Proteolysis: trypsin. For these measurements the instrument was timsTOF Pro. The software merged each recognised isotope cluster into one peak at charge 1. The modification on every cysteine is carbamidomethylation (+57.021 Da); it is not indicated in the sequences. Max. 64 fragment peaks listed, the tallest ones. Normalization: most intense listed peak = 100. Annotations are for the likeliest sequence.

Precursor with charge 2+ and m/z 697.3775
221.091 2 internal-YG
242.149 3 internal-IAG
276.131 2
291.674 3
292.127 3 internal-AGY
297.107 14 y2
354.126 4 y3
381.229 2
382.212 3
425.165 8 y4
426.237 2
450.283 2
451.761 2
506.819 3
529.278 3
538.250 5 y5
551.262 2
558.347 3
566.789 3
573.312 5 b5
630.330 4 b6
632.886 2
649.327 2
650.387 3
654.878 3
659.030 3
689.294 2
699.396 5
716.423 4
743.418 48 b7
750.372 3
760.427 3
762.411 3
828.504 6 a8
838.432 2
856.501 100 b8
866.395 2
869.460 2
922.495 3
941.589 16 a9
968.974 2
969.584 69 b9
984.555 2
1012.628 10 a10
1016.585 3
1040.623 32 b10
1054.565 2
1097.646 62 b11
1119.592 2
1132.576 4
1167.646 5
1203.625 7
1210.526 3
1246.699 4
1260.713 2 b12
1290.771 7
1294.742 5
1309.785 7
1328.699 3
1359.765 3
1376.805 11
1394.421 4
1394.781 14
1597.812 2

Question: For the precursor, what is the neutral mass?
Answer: 1392.740 Da, the result of (m/z minus 1.00728) times 2.

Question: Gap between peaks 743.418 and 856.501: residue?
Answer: Peak-to-peak difference 113.083; matches leucine or isoleucine (L/I), residue mass 113.084.

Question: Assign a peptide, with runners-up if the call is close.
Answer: RPYGVGLLIAGYD (99%)

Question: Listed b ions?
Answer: b5, b6, b7, b8, b9, b10, b11 and b12.

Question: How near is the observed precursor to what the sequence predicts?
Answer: Theoretical m/z 697.3774; mass error +0.2 ppm.